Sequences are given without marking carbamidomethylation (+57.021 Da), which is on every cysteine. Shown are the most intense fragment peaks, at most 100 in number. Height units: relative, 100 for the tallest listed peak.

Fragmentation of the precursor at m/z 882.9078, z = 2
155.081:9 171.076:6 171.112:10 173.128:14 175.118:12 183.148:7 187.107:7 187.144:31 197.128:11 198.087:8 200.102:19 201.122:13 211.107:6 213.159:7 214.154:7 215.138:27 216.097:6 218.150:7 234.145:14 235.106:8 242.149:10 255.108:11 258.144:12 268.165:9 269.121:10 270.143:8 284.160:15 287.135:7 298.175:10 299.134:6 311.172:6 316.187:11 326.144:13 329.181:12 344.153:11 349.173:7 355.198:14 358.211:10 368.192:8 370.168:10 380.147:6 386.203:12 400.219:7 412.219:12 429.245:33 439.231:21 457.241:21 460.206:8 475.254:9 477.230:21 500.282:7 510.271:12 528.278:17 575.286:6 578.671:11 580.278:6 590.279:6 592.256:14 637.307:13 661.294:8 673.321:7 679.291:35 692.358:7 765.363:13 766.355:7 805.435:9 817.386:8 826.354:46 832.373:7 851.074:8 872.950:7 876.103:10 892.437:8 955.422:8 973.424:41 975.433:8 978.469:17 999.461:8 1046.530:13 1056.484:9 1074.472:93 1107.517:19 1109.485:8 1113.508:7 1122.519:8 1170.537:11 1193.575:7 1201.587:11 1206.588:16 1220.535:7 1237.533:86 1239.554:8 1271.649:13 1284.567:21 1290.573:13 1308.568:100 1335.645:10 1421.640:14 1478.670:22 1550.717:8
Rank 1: AGASGLAYTFFSDQDSK
How sure: 99%
Chemical formula: C78H113N19O28
Theoretical neutral mass: 1763.8002 Da
Explained intensity: 53%
Fragment ions:
- 234.145: y2
- 349.173: y3
- 477.230: y4
- 592.256: y5
- 679.291: y6
- 826.354: y7
- 973.424: y8
- 1074.472: y9
- 1237.533: y10
- 1308.568: y11
- 1421.640: y12
- 1478.670: y13
- 200.102: b3
- 287.135: b4
- 344.153: b5
- 457.241: b6
- 528.278: b7
- 460.206: y4-17
- 955.422: y8-18
- 1290.573: y11-18
- 269.121: b4-18
- 326.144: b5-18
- 439.231: b6-18
- 510.271: b7-18
- 673.321: b8-18
- 429.245: a6
- 500.282: a7
- 171.112: GL internal
- 198.087: GAS-18 internal
- 216.097: GAS internal
- 235.106: AY internal
- 242.149: GLA internal
- 258.144: SGL internal
- 329.181: ASGL internal

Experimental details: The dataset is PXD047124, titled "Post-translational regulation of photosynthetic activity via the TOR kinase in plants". Material from Nicotiana benthamiana was analysed. Sample details: material: leaf. Enzymatic digestion was performed using trypsin. Measured on Q Exactive (HCD).